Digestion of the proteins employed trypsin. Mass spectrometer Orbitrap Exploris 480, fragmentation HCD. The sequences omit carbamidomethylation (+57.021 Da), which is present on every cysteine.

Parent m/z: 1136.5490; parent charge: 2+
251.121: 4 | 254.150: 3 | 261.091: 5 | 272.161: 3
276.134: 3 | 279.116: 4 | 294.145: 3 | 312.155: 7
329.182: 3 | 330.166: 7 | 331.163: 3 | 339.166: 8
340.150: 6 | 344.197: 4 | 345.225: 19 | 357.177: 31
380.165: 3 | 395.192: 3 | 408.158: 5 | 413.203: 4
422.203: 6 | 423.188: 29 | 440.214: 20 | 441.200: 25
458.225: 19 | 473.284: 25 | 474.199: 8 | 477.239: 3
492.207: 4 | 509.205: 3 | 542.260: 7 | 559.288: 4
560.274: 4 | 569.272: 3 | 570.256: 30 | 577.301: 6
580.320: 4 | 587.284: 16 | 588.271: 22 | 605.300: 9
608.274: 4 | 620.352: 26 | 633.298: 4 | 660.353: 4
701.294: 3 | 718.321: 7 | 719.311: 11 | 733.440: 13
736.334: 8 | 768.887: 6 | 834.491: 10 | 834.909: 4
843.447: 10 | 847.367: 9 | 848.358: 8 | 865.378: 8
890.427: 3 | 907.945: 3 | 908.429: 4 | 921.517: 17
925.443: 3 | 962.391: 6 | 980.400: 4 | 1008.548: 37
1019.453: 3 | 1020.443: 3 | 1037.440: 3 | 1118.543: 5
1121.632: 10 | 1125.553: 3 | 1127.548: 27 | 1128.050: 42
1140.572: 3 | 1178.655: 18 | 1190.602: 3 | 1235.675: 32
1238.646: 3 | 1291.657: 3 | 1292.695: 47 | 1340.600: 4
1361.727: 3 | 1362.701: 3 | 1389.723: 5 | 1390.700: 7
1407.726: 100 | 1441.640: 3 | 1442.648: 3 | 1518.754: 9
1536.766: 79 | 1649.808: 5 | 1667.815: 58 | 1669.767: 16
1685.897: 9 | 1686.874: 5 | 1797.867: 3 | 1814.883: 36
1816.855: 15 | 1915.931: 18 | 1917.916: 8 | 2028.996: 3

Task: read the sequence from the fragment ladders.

The precursor at m/z 1136.5490, charge 2+, has a neutral mass of 2271.083 Da.

y series, C-terminal end first, starting from the mass of water plus a proton (19.018):
y ion 345.225: +326.207 = an open gap
y ion 473.284: +128.059 = Q
y ion 620.352: +147.068 = F
y ion 733.440: +113.088 = L/I
y ion 834.491: +101.051 = T
y ion 921.517: +87.026 = S
y ion 1008.548: +87.031 = S
y ion 1121.632: +113.084 = L/I
y ion 1178.655: +57.023 = G
y ion 1235.675: +57.020 = G
y ion 1292.695: +57.020 = G
y ion 1407.726: +115.031 = possibly D
y ion 1536.766: +129.040 = E
y ion 1667.815: +131.049 = M
y ion 1814.883: +147.068 = F
y ion 1915.931: +101.048 = T
y ion 2028.996: +113.065 = L/I
Whole peptide (MH+) minus the last y ion: 243.09 = a gap that fits D + Q, or E + N, or G + W (order open)

b-ion ladder, read starting at the N-terminus, from a single proton (1.007):
b ion 357.177: +356.170 = an open gap
b ion 458.225: +101.048 = T
b ion 736.334: +278.109 = a gap that fits D + Y, or F + M (order open)
b ion 865.378: +129.044 = E
b ion 980.400: +115.022 = possibly D

The steps fix <243.09>LTFME<115.022>GGGLSSTLFQ<326.207>, where a mass stands for residues that they leave open. L stands for leucine or isoleucine, which have the same mass.

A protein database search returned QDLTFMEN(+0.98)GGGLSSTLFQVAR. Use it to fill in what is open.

Gap 243.09 -> QD (243.086)
Gap 115.022 -> N(+0.98) (115.027)
Gap 326.207 -> VAR (326.207)
The peptide's calculated mass is 2271.084 Da.

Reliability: high
Fragment matches: internal FM-CO (251.121), internal ME (261.091), internal FQ (276.134), internal FM (279.116), internal DLT-H2O (312.155), a3 (329.182), internal DLT (330.166), b3-H2O (339.166), b3-NH3 (340.150), y3 (345.225), b3 (357.177), internal TFM (380.165), internal FME (408.158), b4-H2O (440.214), b4-NH3 (441.200), b4 (458.225), y4 (473.284), internal TFME (509.205), b5-H2O (587.284), b5-NH3 (588.271), y5 (620.352), b6-H2O (718.321), b6-NH3 (719.311), y6 (733.440), b6 (736.334), y15++ (768.887), y7 (834.491), b7-H2O (847.367), b7-NH3 (848.358), b7 (865.378), y17++ (907.945), y8 (921.517), b8-H2O (962.391), b8 (980.400), y9 (1008.548), y10 (1121.632), precursor-H2O++ (1127.548), precursor-H2O++ isotope (1128.050), y11 (1178.655), y12 (1235.675), y13 (1292.695), y14-H2O (1389.723), y14-NH3 (1390.700), y14 (1407.726), y15-H2O (1518.754), y15 (1536.766), y16-H2O (1649.808), y16 (1667.815), y17 (1814.883), y18 (1915.931), y19 (2028.996)